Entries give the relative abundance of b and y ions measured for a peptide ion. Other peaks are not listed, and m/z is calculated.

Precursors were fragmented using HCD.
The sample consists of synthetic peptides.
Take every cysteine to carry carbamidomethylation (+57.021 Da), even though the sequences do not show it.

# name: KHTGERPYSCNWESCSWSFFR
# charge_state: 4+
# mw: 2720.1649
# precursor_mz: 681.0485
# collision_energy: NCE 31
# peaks
175.119=18% y1 / 266.161=13% b2 / 322.187=14% y2
355.191=2% b6++ / 367.209=2% b3 / 371.687=2% y5++
469.256=27% y3 / 485.249=2% b8++ / 495.219=3% y7++
506.230=4% b12+++ / 528.765=3% b9++ / 549.244=3% b13+++
553.273=2% b5 / 556.288=100% y4 / 578.255=4% b14+++
608.780=9% b10++ / 665.802=74% b11++ / 709.374=4% b6
742.367=56% y5 / 758.841=54% b12++ / 823.362=36% b13++
829.399=63% y6 / 866.878=15% b14++ / 946.894=5% b15++
969.490=2% b8 / 989.430=23% y7 / 990.410=15% b16++
1076.462=47% y8 / 1205.504=10% y9 / 1330.596=3% b11
//

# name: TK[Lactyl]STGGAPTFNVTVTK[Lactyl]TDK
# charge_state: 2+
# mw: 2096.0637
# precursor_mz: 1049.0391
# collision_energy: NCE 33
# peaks
147.113=5% y1 / 262.140=5% y2 / 302.171=42% b2
363.187=14% y3 / 389.203=24% b3 / 563.304=17% y4
664.351=42% y5 / 675.331=7% b7 / 711.877=9% y12++
763.420=15% y6 / 864.467=37% y7 / 963.536=14% y8
1077.579=17% y9 / 1224.647=12% y10 / 1325.695=7% y11
1422.747=100% y12 / 1493.785=9% y13 / 1550.806=9% y14
1607.828=15% y15 / 1708.875=7% y16 / 1795.907=15% y17
//

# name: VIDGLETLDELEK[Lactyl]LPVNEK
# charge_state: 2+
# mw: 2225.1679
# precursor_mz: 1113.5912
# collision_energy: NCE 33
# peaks
147.113=4% y1 / 213.160=6% b2 / 276.155=3% y2
328.187=2% b3 / 385.208=13% b4 / 390.198=21% y3
489.267=3% y4 / 498.292=4% b5 / 586.320=100% y5
627.335=3% b6 / 699.404=20% y6 / 728.383=3% b7
841.467=1% b8 / 899.520=7% y7 / 956.494=2% b9
1028.562=8% y8 / 1085.536=3% b10 / 1141.646=6% y9
1198.620=1% b11 / 1270.689=5% y10 / 1385.716=12% y11
1498.800=5% y12 / 1599.848=5% y13 / 1728.890=4% y14
//

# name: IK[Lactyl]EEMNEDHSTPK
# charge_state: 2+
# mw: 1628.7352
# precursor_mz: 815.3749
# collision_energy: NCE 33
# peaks
147.113=29% y1 / 244.166=71% y2 / 314.207=64% b2
443.250=22% b3 / 569.304=31% y5 / 758.833=36% y12++
813.374=18% y7 / 1058.457=45% y9 / 1187.500=38% y10
1198.505=17% b9 / 1316.542=100% y11
//